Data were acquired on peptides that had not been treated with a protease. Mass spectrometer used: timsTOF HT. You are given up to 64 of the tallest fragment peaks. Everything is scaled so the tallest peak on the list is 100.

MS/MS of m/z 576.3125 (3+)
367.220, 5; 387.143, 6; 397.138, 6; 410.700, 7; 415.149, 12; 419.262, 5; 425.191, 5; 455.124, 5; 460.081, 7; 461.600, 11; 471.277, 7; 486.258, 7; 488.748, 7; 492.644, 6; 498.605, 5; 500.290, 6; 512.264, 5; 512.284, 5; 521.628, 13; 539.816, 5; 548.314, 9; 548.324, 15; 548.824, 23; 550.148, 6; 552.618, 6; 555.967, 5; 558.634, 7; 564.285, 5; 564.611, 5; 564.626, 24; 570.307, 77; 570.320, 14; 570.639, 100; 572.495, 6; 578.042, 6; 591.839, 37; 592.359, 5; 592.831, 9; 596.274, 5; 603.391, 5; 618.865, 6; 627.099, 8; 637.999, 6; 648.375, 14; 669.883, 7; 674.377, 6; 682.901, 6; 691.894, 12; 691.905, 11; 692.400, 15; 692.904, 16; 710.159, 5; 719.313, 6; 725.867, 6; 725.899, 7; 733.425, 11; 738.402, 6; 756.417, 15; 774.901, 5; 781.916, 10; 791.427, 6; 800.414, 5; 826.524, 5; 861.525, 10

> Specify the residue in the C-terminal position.
Glutamine, symbol Q.

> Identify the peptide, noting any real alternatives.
{"QSESLSPHKMTKLLQ": "99%"}

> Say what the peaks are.
733.425: y6
367.220: y6^2
861.525: y7
548.324: y9^2
591.839: y10^2
648.375: y11^2
691.894: y12^2
461.600: y12^3
756.417: y13^2
539.816: y9-NH3^2
682.901: y12-H2O^2
791.427: y14-NH3^2
415.149: b4-NH3
425.191: b8-NH3^2
488.748: b9-H2O^2
725.867: b13-NH3^2
781.916: b14-H2O^2
570.307: parent-H2O^3
570.639: parent-NH3^3
692.400: y12^2 13C
692.904: y12^2 13C2